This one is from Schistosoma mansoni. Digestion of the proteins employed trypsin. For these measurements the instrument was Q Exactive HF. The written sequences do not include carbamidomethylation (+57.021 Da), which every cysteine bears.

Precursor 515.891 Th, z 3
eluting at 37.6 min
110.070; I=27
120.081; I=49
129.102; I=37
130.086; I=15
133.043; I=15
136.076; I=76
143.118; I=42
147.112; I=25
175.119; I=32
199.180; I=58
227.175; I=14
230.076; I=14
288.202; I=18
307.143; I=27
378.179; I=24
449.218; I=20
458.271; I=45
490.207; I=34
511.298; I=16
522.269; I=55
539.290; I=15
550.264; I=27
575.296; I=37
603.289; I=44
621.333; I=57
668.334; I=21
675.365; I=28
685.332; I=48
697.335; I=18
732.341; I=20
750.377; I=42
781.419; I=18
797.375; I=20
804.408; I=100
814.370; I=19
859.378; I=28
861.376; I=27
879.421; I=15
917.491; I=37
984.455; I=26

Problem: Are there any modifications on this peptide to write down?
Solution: Yes. Present: oxidation on M5.

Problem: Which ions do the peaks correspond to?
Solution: 110.07 -> immonium H | 120.08 -> immonium F | 129.10 -> y1-18 | 130.09 -> y1-17 | 133.04 -> immonium C(cam) | 147.11 -> y1 | 307.14 -> y2 | 378.18 -> y3 | 449.22 -> y4 | 550.26 -> y5 | 697.34 -> y6 | 984.46 -> y9-64

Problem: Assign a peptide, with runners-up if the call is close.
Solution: VCTHM(ox)GFFTAACK - confident, 99%
Likely also present: M(ox)REGIEEYSM(ox)LR (3+, m/z 515.91): 175.12 -> y1 | 288.20 -> y2 | 490.21 -> b4 | 522.27 -> y4 | 603.29 -> b5 | 685.33 -> y5 | 814.37 -> y6 | 861.38 -> b7